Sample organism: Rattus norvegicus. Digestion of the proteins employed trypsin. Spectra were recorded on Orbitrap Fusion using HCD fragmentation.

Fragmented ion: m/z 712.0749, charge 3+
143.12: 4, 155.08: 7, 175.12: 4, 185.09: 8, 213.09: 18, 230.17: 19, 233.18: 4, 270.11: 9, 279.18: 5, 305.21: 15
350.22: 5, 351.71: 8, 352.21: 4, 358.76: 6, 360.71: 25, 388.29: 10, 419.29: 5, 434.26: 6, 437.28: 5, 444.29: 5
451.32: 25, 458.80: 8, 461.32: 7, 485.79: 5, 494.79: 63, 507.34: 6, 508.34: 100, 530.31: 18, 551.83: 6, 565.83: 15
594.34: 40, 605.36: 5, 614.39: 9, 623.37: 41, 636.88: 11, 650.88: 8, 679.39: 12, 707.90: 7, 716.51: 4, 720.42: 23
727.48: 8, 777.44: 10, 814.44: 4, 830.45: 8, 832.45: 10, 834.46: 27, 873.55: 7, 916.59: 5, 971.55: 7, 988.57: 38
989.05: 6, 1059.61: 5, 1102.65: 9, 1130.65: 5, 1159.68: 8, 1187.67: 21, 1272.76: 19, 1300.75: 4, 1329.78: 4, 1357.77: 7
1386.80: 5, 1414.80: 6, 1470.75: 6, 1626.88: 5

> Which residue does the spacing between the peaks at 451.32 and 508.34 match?
The observed gap, 57.02, agrees with the residue mass of glycine (G), 57.02.

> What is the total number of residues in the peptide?
16 residues in total.

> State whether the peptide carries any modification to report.
Yes. Modification(s): a TMTpro tag on the N-terminus and a TMTpro tag on K16.

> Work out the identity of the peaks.
451.32	y1 +K[+304.2071]
508.34	y2 +G
623.37	y3 +D
720.42	y4 +P
360.71	y4++
777.44	y5 +G
834.46	y6 +G
461.32	b1 +[+304.2071]-R
873.55	b5
437.28	b5++
988.57	b6 +D
494.79	b6++
1059.61	b7 +A
530.31	b7++
1130.65	b8 +A
565.83	b8++
1187.67	b9 +G
594.34	b9++
1300.75	b10 +L
650.88	b10++
1357.77	b11 +G
679.39	b11++
1414.80	b12 +G
707.90	b12++
1626.88	b14 +PD
605.36	y3-H2O
351.71	y4-H2O++
614.39	b3-NH3
727.48	b4-NH3
971.55	b6-NH3
485.79	b6-H2O++
1102.65	a8
1159.68	a9
1272.76	a10
1329.78	a11
1386.80	a12
155.08	internal GP
185.09	internal PD-CO
213.09	internal PD
270.11	internal GPD
305.21	intact tag

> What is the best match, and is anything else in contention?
{"[+304.2071]-RLGIEDAAGLGGPDGK[+304.2071]": "firm, 99%"}

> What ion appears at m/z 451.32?
The ion y1 gives the peak at m/z 451.32; it corresponds to the last residue (K), charge 1+.